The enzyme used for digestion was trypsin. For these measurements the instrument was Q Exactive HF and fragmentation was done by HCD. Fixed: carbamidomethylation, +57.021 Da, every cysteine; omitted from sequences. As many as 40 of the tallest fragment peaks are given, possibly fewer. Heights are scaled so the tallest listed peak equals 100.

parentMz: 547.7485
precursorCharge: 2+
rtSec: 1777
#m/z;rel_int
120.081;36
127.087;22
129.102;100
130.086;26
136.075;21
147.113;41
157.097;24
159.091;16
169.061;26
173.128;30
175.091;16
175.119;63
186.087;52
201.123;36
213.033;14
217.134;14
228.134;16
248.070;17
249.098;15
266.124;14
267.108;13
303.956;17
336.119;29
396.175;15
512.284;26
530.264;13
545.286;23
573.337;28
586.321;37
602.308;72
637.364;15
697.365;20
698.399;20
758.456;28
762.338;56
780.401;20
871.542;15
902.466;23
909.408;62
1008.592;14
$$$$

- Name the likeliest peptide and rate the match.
  * GQFCGPCLR (high, 99%)

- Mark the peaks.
  120.08 imm F; 169.06 b2-NH3; 175.12 y1; 186.09 b2; 545.29 y4; 602.31 y5; 762.34 y6; 909.41 y7